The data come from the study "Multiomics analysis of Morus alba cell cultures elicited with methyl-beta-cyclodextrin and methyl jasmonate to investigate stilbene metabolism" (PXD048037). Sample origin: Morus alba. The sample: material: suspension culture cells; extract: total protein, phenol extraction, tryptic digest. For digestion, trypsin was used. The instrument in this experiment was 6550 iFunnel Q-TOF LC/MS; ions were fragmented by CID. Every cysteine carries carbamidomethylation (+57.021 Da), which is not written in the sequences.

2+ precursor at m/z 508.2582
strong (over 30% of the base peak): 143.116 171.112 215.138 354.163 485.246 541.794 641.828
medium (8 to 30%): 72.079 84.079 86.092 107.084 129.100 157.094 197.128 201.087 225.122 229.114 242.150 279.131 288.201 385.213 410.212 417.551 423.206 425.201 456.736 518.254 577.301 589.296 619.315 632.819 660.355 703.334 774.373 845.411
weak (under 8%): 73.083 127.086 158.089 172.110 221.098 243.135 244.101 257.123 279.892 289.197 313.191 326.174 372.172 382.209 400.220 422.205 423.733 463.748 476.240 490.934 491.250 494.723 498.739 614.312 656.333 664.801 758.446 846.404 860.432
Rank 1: GLAANADDLR (high, 90%)
Chemical formula: C41H70N14O16
Monoisotopic mass: 1014.5094 Da
Explained intensity: 24%
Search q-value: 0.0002
Order not fixed by the main ion series: G1-L2, L9-R10
Assigned peaks:
ion	m/z
y2	288.201
y4	518.254
y5	589.296
y6	703.334
y7	774.373
y8	845.411
y8^2	423.206
b2	171.112
b3	242.150
b4	313.191
y3-H2O	385.213
a2	143.116
int(AAN)	257.123